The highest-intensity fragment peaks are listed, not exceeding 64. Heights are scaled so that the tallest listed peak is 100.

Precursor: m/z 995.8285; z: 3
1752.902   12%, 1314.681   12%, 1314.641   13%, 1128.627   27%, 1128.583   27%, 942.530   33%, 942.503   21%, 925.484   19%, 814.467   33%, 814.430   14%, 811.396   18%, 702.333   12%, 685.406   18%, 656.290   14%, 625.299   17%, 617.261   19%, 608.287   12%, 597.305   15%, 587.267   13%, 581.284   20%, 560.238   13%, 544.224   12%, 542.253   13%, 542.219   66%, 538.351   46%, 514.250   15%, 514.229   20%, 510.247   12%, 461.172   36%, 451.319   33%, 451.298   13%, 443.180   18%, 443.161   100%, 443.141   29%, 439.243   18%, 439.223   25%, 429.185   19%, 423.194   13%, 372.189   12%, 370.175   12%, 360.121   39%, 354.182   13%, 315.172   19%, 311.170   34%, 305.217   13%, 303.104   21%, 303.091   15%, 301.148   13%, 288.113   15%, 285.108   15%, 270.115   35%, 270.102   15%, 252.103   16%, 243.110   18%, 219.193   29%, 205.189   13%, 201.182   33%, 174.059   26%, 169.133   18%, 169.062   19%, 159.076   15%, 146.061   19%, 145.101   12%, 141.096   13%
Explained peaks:
m/z 451.319: y(1) +K[iTRAQ8plex]
m/z 538.351: y(2) +S
m/z 814.467: y(4) +EF
m/z 942.530: y(5) +Q
m/z 1128.583: y(6) +W
m/z 1314.681: y(7) +W
m/z 1752.902: y(11)
m/z 174.059: b(1) +[Acetyl]-M
m/z 303.104: b(2) +E
m/z 360.121: b(3) +G
m/z 461.172: b(4) +T
m/z 560.238: b(5) +V
m/z 617.261: b(6) +G
m/z 925.484: y(5)-NH3
m/z 443.161: b(4)-H2O
m/z 542.219: b(5)-H2O
m/z 146.061: a(1)
m/z 159.076: internal GT
m/z 243.110: internal NQ
m/z 311.170: internal PVN
m/z 429.185: internal NQW
Peptide call: [Acetyl]-MEGTVGSSASAAAAPVNQWWQEFSK[iTRAQ8plex]
Est. probability: 99%
Modified residues: acetylation on the N-terminus and an iTRAQ 8-plex tag on K25 | Bonds covered: 13 of 24 | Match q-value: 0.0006 | Neutral mass: 2984.464 Da | Residues whose order the peaks leave open: S7-A14, P15-Q18, E22-F23

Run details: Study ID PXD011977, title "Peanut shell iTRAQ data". The biological source of the sample is Arachis hypogaea. Conditions of this sample: run type: fraction series; material: shell; extract: high-pH reversed-phase peptide fraction; itraq channels: mixed treatment conditions. The protein sample was treated with trypsin for digestion. Instrument: TripleTOF 5600.